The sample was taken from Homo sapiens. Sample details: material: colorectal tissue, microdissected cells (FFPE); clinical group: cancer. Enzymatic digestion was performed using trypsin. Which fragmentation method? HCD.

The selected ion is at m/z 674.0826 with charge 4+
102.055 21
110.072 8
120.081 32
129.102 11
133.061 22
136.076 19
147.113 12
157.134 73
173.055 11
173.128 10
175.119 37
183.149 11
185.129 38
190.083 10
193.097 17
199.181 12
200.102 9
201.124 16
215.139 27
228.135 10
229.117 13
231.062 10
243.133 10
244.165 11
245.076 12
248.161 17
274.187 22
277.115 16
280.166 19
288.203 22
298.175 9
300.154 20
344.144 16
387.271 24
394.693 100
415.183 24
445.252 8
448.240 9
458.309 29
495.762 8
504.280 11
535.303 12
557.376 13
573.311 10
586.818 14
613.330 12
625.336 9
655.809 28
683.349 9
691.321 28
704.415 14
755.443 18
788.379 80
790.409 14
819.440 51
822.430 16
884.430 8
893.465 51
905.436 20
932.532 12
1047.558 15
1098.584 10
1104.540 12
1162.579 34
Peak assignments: 102.055 E immonium; 110.072 H immonium; 129.102 y1-H2O; 147.113 y1; 248.161 y2; 280.166 int. PLS-H2O; 298.175 int. PLS; 344.144 int. LDD; 394.693 y8^2+; 448.240 y4; 495.762 b10^2+; 535.303 b5; 586.818 b12-H2O^2+; 691.321 y7; 788.379 y8; 822.430 b8; 893.465 b9
Matches:
  LGQHVVGMAPLSVGSLDDEPGGEAETK, highly likely, 90%
Modifications: none
Molecular formula: C114H185N31O42S
Error: -0.0 ppm
Share of listed intensity explained: 33%
Backbone bonds with an ion: 9 of 26
Species: Homo sapiens